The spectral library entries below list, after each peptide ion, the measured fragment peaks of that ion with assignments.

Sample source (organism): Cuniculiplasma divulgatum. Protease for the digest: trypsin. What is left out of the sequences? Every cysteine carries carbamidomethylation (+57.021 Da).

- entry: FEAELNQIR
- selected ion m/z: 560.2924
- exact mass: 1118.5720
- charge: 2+
m/e | abundance [%] | ion
----- | ----- | -----
120.0783 | 32 | imm. F
147.0720 | 1 | 
171.1464 | 3 | 
183.0723 | 1 | 
201.0838 | 2 | 
230.9037 | 2 | 
244.1243 | 2 | 
249.1216 | 21 | a2
271.1734 | 2 | y2-17
272.1201 | 2 | 
277.1161 | 17 | b2
330.1367 | 1 | 
348.1534 | 5 | b3
349.1518 | 1 | 
362.1017 | 2 | 
390.2037 | 1 | 
416.2597 | 3 | y3
422.2333 | 2 | y7(2+)
471.2503 | 5 | 
471.7635 | 3 | 
486.7701 | 3 | 
519.5684 | 6 | 
519.9078 | 4 | 
520.2302 | 4 | 
530.3045 | 10 | y4
535.7411 | 8 | 
536.7954 | 2 | 
538.9440 | 3 | 
563.3143 | 18 | 
567.8867 | 1 | 
569.7478 | 1 | 
573.2838 | 5 | 
579.7654 | 3 | 
582.2543 | 2 | 
582.9736 | 6 | 
587.7802 | 2 | 
599.7725 | 5 | 
623.6562 | 2 | 
623.9960 | 2 | 
626.7369 | 1 | 
636.6464 | 2 | 
636.9810 | 2 | 
657.8441 | 1 | 
676.3089 | 1 | 
676.7167 | 1 | 
685.3052 | 2 | 
685.8154 | 1 | 
701.8369 | 1 | 
702.5898 | 1 | 
704.3122 | 1 | b6
746.3472 | 4 | 
751.2559 | 1 | 
756.3988 | 2 | 
772.4309 | 17 | y6
782.3566 | 3 | 
803.3428 | 2 | 
812.3552 | 2 | 
843.4707 | 95 | y7
857.3672 | 1 | 
897.1740 | 1 | 
941.5076 | 10 | 
944.3893 | 1 | 
954.5019 | 1 | y8-18
955.4929 | 3 | y8-17
959.3914 | 5 | 
972.5120 | 14 | y8
974.5104 | 1 | 
974.5324 | 1 | 
1070.0420 | 1 | 
1070.4733 | 4 | 
1119.5823 | 100 | 
How sure: very high, 99%